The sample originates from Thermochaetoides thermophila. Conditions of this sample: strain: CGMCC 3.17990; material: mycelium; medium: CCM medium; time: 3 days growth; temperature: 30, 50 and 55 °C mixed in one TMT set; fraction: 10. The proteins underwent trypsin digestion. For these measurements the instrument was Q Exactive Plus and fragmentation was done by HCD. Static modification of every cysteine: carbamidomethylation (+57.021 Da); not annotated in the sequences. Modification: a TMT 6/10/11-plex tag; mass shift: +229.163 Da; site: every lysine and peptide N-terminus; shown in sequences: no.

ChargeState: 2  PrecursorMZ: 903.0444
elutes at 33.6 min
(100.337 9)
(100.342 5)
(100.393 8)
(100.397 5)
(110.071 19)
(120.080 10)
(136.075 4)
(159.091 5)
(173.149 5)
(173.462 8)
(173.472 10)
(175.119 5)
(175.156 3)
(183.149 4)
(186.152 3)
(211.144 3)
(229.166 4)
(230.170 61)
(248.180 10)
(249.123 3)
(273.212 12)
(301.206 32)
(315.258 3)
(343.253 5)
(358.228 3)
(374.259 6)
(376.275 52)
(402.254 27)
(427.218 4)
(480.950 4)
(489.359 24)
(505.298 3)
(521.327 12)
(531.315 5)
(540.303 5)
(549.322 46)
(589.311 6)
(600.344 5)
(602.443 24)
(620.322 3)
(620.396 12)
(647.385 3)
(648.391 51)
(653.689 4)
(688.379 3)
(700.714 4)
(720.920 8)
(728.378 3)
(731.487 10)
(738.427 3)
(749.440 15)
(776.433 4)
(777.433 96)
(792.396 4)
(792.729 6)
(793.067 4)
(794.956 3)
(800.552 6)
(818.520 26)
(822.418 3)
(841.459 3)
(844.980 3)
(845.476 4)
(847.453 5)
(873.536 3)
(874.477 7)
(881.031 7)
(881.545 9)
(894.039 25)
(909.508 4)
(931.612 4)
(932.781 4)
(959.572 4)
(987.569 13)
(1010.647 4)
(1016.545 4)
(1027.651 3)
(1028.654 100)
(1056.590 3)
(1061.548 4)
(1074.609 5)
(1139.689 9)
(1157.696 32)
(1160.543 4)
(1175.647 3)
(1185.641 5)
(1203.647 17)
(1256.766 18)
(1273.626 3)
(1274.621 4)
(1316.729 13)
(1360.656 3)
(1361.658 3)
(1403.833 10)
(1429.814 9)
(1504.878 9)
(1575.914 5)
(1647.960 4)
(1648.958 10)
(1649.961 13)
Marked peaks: y1+ +K = 376.275 | y2+ +L = 489.359 | y3+ +L = 602.443 | y4+ +E = 731.487 | y5+ +S = 818.520 | y7+ +PI = 1028.654 | y8+ +E = 1157.696 | y9+ +V = 1256.766 | y10+ +F = 1403.833 | y11+ +T = 1504.878 | b1+ +A = 301.206 | b2+ +T = 402.254 | b3+ +F = 549.322 | b4+ +V = 648.391 | b5+ +E = 777.433 | b6+ +P = 874.477 | b7+ +I = 987.569 | b8+ +S = 1074.609 | b9+ +E = 1203.647 | b10+ +L = 1316.729 | b11+ +L = 1429.814 | y7-H2O+ = 1010.647 | y8-H2O+ = 1139.689 | b3-H2O+ = 531.315 | b8-H2O+ = 1056.590 | b9-H2O+ = 1185.641 | a1+ = 273.212 | a2+ = 374.259 | a3+ = 521.327 | a4+ = 620.396 | a5+ = 749.440 | a7+ = 959.572 | a9+ = 1175.647 | p-H2O++ = 894.039 | internal PI-CO = 183.149 | internal PI = 211.144 | internal TF = 249.123 | internal EPIS = 427.218 | internal PISEL = 540.303 | imm(F) = 120.080 | whole tag = 230.170
Rank 1: ATFVEPISELLK (secure)
Mods: only the fixed ones
Elemental formula: C79[13C]8H143N15[15N]2O23
Mass error: -0.5 ppm
Cleavages seen: 11 of 11
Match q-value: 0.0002
Protein: Uncharacterized protein (CTHT_0001040, G0RYY7)
Protein positions: 336-347
Taxon: Chaetomium thermophilum
Precursor neutral mass: 1804.074 Da
Order not shown by the fragments: none